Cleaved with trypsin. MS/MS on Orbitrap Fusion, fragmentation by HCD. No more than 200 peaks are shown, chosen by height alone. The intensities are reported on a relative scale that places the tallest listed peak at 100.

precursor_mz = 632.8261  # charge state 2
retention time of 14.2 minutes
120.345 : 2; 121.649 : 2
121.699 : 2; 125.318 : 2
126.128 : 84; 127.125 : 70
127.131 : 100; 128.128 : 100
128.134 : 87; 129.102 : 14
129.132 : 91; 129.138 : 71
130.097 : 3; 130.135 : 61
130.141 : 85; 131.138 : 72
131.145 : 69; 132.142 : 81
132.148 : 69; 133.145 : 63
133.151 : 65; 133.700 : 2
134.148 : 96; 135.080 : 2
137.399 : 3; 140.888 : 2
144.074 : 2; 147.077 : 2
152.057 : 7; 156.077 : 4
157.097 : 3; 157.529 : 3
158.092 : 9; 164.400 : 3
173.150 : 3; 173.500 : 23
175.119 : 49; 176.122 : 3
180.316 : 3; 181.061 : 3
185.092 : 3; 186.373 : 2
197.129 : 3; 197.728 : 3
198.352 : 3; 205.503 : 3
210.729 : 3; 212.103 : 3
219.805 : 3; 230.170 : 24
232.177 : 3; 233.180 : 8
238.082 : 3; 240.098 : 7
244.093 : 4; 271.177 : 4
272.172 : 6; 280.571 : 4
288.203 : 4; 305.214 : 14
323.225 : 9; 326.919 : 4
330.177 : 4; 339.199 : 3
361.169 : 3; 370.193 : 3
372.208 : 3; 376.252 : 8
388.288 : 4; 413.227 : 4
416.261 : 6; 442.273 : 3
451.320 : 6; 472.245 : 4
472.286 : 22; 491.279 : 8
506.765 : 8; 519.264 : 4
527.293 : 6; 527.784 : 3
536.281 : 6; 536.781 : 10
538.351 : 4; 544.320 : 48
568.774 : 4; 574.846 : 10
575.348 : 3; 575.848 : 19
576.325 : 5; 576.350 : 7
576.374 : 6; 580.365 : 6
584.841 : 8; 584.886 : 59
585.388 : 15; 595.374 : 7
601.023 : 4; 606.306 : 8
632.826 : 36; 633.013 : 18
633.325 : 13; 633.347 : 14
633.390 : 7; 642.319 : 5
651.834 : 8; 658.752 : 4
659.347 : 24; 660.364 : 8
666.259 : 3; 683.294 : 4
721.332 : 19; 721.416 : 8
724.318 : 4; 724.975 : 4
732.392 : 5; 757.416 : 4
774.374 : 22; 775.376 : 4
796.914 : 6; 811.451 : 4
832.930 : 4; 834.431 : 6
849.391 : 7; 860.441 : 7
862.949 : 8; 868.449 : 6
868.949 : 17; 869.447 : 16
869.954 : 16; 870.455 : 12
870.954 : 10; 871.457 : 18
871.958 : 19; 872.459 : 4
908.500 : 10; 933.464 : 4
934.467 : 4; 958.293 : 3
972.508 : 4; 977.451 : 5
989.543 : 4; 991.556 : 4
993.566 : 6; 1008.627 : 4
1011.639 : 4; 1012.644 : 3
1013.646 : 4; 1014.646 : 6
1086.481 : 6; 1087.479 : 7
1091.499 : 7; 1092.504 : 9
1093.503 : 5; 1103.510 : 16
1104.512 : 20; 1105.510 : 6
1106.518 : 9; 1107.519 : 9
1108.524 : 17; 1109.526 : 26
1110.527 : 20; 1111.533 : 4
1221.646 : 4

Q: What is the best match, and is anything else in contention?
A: [+304.2071]-ADDDQQIR, probability 0.99

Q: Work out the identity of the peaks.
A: 126.13 tag reporter, 127.13 tag reporter, 127.13 tag reporter, 128.13 tag reporter, 128.13 tag reporter, 129.13 tag reporter, 129.14 tag reporter, 130.14 tag reporter, 130.14 tag reporter, 131.14 tag reporter, 131.15 tag reporter, 132.14 tag reporter, 132.15 tag reporter, 133.15 tag reporter, 133.15 tag reporter, 134.15 tag reporter, 158.09 y1-NH3, 175.12 y1, 176.12 y1 isotope, 271.18 y2-NH3, 288.20 y2, 305.21 intact tag, 330.18 y5²⁺, 376.25 b1, 416.26 y3, 491.28 b2, 527.29 y4-NH3, 544.32 y4, 606.31 b3, 632.83 p²⁺, 633.33 p²⁺ isotope, 642.32 y5-NH3, 659.35 y5, 721.33 b4, 774.37 y6, 775.38 y6 isotope, 849.39 b5, 977.45 b6

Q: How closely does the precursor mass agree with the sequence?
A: Computed m/z 632.8263, giving -0.3 ppm error.

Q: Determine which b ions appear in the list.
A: b1, b2, b3, b4, b5 and b6.

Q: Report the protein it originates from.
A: Vitamin K-dependent protein Z (Proz_predicted, A6IWJ9), residues 276 to 283; number of other genes with the same peptide: 1.